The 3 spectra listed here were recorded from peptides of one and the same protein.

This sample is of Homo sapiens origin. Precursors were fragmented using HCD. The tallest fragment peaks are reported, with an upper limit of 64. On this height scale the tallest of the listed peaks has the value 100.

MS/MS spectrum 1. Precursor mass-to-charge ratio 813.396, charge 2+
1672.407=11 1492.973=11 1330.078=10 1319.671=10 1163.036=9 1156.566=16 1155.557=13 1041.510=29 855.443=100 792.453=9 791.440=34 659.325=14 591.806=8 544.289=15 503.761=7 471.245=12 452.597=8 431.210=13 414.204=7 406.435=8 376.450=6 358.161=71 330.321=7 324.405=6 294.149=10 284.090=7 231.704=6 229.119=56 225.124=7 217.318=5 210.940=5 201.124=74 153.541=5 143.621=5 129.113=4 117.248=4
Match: DIELNGEPVDLHM[Oxidation]K
Confidence in the match: very high
Peak identities:
y2 +M[Oxidation]K: 294.149
y3 +H: 431.210
y4 +L: 544.289
y5 +D: 659.325
y7 +PV: 855.443
y9 +GE: 1041.510
y10 +N: 1155.557
b2 +DI: 229.119
b3 +E: 358.161
b4 +L: 471.245
y7-CH4SO: 791.440
a2: 201.124
y10 13C: 1156.566

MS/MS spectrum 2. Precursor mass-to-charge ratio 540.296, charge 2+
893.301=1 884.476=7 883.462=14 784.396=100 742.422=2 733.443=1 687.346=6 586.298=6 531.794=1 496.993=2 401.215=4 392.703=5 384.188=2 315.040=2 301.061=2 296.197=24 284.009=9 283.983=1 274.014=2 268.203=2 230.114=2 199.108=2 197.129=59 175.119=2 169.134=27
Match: VPVPTGQPER
Confidence in the match: very high
Peak identities:
y1 +R: 175.119
y3 +PE: 401.215
y5 +GQ: 586.298
y6 +T: 687.346
y7 +P: 784.396
y7^2: 392.703
y8 +V: 883.462
b2 +VP: 197.129
b3 +V: 296.197
y3-NH3: 384.188
a2: 169.134
a3: 268.203
internal PT: 199.108

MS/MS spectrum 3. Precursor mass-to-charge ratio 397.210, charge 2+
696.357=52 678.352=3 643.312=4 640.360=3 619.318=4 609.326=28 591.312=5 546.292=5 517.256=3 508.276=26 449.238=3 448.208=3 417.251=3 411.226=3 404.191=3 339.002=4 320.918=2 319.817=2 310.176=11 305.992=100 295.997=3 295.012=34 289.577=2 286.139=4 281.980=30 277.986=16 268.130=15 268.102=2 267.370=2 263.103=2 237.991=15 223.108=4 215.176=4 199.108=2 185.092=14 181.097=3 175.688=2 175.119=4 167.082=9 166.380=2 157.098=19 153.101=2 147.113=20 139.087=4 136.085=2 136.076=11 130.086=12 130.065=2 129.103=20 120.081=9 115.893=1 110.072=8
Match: PSTPTYK
Confidence in the match: very high
Peak identities:
y1 +K: 147.113
y2 +Y: 310.176
y3 +T: 411.226
y4 +P: 508.276
y5 +T: 609.326
y6 +S: 696.357
b2 +PS: 185.092
b3 +T: 286.139
y1-H2O: 129.103
y1-NH3: 130.086
y5-H2O: 591.312
y6-H2O: 678.352
b2-H2O: 167.082
b3-H2O: 268.130
a2: 157.098
internal TP-H2O: 181.097
internal TP: 199.108
imm. Y: 136.076

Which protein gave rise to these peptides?
Phosphatidate phosphatase LPIN3 (LPIN3, Q9BQK8).

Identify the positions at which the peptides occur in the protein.
DIELNGEPVDLHMK (66-79), VPVPTGQPER (353-362), PSTPTYK (585-591).

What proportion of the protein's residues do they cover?
31 of the 851 residues, or 4%.